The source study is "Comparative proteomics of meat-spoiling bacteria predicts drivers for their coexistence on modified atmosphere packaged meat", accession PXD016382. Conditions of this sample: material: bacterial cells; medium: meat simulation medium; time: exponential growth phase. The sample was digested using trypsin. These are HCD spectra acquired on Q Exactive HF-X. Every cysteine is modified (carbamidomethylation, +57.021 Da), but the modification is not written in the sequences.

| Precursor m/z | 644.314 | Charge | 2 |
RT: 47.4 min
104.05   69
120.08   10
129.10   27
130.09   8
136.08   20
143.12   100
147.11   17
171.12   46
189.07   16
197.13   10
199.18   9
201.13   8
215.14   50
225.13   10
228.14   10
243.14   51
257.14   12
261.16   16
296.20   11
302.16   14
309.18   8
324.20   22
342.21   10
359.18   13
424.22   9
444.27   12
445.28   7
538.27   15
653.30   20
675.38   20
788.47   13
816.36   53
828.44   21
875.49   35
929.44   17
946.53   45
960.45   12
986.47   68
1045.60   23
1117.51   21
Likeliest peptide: GLMGLYDNYNK (secure)
Modifications: none
Elemental formula: C57H86N14O18S
Calculated monoisotopic mass: 1286.5965 Da
Backbone bonds with an ion: 9 of 10
Observed mass: 1286.613 Da
Order taken from the database: G1-L2
Labelled peaks:
104.05   69 immonium M
120.08   10 ?
129.10   27 y1-18
130.09   8 y1-17
136.08   20 immonium Y
143.12   100 a2
147.11   17 y1
171.12   46 b2
189.07   16 int(MG)
197.13   10 ?
199.18   9 ?
201.13   8 ?
215.14   50 ?
225.13   10 ?
228.14   10 ?
243.14   51 ?
257.14   12 ?
261.16   16 y2
296.20   11 ?
302.16   14 b3
309.18   8 ?
324.20   22 ?
342.21   10 ?
359.18   13 b4
424.22   9 y3
444.27   12 ?
445.28   7 ?
538.27   15 y4
653.30   20 y5
675.38   20 ?
788.47   13 ?
816.36   53 y6
828.44   21 ?
875.49   35 ?
929.44   17 y7
946.53   45 ?
960.45   12 ?
986.47   68 y8
1045.60   23 ?
1117.51   21 y9